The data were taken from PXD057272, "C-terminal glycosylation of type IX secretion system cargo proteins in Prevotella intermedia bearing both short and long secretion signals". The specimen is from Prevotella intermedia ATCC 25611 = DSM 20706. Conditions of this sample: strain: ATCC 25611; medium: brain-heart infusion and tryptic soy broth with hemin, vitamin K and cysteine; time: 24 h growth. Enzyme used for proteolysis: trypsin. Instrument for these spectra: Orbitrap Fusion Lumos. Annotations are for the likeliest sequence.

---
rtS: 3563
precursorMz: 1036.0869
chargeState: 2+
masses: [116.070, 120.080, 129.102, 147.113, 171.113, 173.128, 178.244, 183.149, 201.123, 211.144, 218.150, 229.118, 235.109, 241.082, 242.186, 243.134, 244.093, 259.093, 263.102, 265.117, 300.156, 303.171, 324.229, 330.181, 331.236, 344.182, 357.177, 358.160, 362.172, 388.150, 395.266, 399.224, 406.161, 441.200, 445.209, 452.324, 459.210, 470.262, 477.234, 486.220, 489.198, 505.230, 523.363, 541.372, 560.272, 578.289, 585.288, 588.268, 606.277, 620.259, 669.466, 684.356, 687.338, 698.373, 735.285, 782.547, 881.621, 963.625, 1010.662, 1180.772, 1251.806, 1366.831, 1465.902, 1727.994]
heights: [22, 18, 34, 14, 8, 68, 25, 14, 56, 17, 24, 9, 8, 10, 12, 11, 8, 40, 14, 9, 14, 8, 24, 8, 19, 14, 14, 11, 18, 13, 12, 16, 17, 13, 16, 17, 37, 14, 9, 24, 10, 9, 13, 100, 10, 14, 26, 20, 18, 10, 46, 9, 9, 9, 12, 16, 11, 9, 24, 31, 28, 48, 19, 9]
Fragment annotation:
y1 147.11
y2 218.15
y3 331.24
y5 541.37
y6 669.47
y7 782.55
y8 881.62
y9 1010.66
y11 1180.77
y12 1251.81
y13 1366.83
y14 1465.90
y16 1727.99
b2 201.12
b3 344.18
b4 459.21
b5 606.28
y1-18 129.10
b4-18 441.20
b5-18 588.27
b6-18 687.34
a2 173.13
int GI 171.11
int PI-28 183.15
int PI 211.14
int EV 229.12
int DF-28 235.11
int E(me)D-18 241.08
int LK 242.19
int VE(me) 243.13
int DAG 244.09
int E(me)D 259.09
int DF 263.10
int GIE 300.16
int PII 324.23
int DAGI 357.18
int VE(me)D 358.16
int DFV 362.17
int E(me)DF-18 388.15
int PIIA 395.27
int GIEV 399.22
int E(me)DF 406.16
int LKPI 452.32
int VE(me)DF 505.23
imm. F 120.08
Likeliest peptide: TVE(me)DFVDAGIEVLKPIIAK [90%]
Chemical formula: C96H159N21O29
Monoisotopic mass: 2070.1613 Da
Explained intensity: 79%
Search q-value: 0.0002